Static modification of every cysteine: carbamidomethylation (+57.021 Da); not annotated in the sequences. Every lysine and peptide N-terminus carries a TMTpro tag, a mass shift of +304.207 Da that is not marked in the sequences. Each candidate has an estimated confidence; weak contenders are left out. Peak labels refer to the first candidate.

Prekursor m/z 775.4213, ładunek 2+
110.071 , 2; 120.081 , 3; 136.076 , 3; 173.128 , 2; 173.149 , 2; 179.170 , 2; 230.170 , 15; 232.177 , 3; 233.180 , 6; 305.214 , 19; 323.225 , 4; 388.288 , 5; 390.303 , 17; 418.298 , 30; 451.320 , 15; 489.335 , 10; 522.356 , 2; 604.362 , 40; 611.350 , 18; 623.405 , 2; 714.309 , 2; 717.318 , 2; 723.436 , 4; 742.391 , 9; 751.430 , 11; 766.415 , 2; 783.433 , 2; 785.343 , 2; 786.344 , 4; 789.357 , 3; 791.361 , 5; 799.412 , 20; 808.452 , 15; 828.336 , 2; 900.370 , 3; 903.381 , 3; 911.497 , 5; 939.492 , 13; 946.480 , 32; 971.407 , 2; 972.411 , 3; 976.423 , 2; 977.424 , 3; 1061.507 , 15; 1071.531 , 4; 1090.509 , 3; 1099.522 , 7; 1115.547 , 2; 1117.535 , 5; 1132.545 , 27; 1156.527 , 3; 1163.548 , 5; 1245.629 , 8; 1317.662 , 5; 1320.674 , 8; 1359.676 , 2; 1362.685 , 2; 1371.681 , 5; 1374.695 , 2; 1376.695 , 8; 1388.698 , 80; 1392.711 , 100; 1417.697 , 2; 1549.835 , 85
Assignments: y1 +K (451.320), y2 +C (611.350), y3 +M (742.391), y4 +G (799.412), y5 +F (946.480), y6 +D (1061.507), y7 +A (1132.545), b1 +I (418.298), b2 +A (489.335), b3 +D (604.362), b4 +F (751.430), b5 +G (808.452), b6 +M (939.492), b7 +C (1099.522), a1 (390.303), a4 (723.436), a6 (911.497), a7 (1071.531), precursor-H2O²⁺ (766.415), precursor (1549.835), Imm-F (120.081), whole tag (305.214)
Best hit: IADFGMCK
P(correct): 50%
Not ruled out: LADFGMCK 50%
Measured neutral mass: 1548.828 Da

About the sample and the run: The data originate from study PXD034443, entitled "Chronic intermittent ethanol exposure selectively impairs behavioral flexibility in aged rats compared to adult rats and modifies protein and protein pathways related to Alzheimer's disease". Biological source: Rattus norvegicus. The sample: material: hippocampus; time: young adult (8 weeks old at start); tmt mix: ethanol gavage and water gavage rats; fraction: 12. The sample was digested using trypsin. Instrument used: Q Exactive HF.